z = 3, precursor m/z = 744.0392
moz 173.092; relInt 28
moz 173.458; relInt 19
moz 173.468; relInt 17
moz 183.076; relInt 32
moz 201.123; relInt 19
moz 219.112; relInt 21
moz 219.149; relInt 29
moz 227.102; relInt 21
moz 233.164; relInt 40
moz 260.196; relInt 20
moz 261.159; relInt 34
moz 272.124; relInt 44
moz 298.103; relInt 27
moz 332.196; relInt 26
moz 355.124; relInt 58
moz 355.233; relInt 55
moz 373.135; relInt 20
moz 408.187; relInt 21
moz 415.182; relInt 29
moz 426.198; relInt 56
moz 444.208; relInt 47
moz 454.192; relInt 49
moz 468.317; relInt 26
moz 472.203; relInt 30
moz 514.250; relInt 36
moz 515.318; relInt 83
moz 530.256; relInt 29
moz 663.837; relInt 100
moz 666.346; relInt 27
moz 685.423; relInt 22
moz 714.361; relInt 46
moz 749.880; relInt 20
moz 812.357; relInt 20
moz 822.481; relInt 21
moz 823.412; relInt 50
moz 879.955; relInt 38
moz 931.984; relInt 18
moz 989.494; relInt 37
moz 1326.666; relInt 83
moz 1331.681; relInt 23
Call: EADGVIFATPEYDHGIPSALK
Assignment confidence: high
Close rivals: none in contention
Calculated mass: 2229.0954 Da
Share of listed intensity explained: 69%
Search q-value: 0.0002
Stretches of unproven order: E1-G4, P10-D13, G15-I16, P17-A19, L20-K21
Peak annotations:
ion	m/z
y(2) +LK	260.196
y(5) +PSA	515.318
y(7) +GI	685.423
y(8) +H	822.481
y(12)	1326.666
y(12)++	663.837
y(13)++ +T	714.361
y(14)++ +A	749.880
y(15)++ +F	823.412
y(16)++ +I	879.955
b(4)	373.135
b(5) +V	472.203
y(4)-NH3++	201.123
b(2)-H2O	183.076
b(3)-H2O	298.103
b(4)-H2O	355.124
b(5)-H2O	454.192
a(2)	173.092
a(5)	444.208
int FA	219.112
int PE	227.102
int IF-CO	233.164
int IF	261.159
int DGV	272.124
int IFA	332.196

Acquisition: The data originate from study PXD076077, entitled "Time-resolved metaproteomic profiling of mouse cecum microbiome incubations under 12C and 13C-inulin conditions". Digestion: trypsin. The instrument in this experiment was Orbitrap Fusion; ions were fragmented by HCD.